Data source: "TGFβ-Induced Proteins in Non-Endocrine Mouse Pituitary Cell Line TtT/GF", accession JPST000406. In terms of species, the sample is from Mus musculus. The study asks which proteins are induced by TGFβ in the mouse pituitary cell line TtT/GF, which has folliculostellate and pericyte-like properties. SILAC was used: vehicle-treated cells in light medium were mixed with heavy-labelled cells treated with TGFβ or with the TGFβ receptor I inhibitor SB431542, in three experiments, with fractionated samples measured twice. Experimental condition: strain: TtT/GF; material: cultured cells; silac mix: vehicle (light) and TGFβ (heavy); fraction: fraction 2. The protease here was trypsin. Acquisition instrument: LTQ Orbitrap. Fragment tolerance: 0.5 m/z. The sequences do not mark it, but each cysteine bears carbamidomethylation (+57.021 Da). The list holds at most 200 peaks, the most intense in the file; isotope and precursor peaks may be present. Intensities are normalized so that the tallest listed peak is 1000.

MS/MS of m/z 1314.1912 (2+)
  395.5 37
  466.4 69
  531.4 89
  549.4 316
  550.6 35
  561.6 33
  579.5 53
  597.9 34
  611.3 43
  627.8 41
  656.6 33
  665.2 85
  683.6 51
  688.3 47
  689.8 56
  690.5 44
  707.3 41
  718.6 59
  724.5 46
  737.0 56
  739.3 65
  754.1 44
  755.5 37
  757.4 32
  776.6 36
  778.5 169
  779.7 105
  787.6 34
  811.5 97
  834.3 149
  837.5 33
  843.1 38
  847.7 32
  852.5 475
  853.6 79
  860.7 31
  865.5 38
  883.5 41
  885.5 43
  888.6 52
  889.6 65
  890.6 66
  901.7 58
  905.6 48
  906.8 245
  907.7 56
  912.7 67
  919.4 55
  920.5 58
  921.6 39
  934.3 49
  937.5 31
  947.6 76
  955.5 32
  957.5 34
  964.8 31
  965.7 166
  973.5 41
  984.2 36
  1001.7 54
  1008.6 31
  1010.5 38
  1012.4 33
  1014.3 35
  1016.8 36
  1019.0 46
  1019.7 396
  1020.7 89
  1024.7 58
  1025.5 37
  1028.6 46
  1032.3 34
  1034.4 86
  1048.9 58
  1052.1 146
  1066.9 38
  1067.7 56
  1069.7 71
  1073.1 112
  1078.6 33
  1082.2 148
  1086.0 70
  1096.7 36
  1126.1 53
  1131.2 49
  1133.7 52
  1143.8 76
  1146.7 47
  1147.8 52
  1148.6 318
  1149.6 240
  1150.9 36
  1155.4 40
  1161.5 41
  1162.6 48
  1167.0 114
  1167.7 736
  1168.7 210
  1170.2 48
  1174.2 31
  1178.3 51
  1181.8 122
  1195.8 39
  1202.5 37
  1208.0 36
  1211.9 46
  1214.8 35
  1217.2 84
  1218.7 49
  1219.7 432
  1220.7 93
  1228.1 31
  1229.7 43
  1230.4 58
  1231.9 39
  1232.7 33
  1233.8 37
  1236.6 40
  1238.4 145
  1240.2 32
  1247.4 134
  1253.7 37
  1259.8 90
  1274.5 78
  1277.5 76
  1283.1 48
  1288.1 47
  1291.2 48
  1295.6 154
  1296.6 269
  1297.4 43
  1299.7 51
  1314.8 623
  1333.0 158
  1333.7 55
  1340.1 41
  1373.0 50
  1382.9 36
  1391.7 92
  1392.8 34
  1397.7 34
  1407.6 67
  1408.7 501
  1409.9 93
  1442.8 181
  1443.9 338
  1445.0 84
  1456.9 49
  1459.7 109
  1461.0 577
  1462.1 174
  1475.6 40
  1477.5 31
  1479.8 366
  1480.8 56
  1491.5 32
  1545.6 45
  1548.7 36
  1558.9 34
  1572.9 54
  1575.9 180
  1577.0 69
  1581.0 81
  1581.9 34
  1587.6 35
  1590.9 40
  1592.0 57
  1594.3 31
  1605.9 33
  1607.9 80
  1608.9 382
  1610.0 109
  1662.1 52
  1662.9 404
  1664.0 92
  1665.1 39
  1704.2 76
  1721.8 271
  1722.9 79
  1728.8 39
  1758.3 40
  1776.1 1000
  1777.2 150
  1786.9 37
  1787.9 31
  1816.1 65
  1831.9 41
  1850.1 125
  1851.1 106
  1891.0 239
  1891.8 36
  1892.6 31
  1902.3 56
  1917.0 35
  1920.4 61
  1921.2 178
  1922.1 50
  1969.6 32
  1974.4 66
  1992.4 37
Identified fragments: 466.4 y4, 579.5 y5, 778.5 y7, 906.8 y8, 1019.7 y9, 1148.6 y10, 1219.7 y11, 1333.0 y12, 1461.0 y13, 1575.9 y14, 1662.9 y15, 1776.1 y16, 1891.0 y17, 1247.4 y23^2+, 549.4 b5, 852.5 b8, 965.7 b9, 1167.7 b11, 1295.6 b12, 1408.7 b13, 1479.8 b14, 1608.9 b15, 1721.8 b16, 1850.1 b17, 1921.2 b18, 889.6 y8-NH3, 1558.9 y14-NH3, 531.4 b5-H2O, 834.3 b8-H2O, 947.6 b9-H2O, 1034.4 b10-H2O, 1391.7 b13-NH3, 1831.9 b17-H2O, 1181.8 b22^2+ or y22-H2O^2+, 1238.4 b23^2+ or y23-H2O^2+, 550.6 b5 isotope, 779.7 y7 isotope, 853.6 b8 isotope, 907.7 y8 isotope, 1020.7 y9 isotope, 1168.7 b11 isotope, 1220.7 y11 isotope, 1392.8 b13-NH3 isotope, 1409.9 b13 isotope, 1462.1 y13 isotope, 1480.8 b14 isotope, 1577.0 y14 isotope, 1610.0 b15 isotope, 1664.0 y15 isotope, 1722.9 b16 isotope, 1777.2 y16 isotope, 1851.1 b17 isotope, 1891.8 y17 isotope, 1922.1 b18 isotope
Candidates, best first:
1) K(+6.02)LEGDSTDLSDQIAELQAQIAELK(+6.02) (99%)
Modified residues: a heavy SILAC label on K1 and a heavy SILAC label on K24; Calculated mass: 2626.3740 Da; Mass error: -2.3 ppm; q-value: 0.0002; Organism: Mus musculus; Precursor neutral mass: 2626.368 Da; Residues whose order the peaks leave open: L2-D5, S6-T7, A21-K24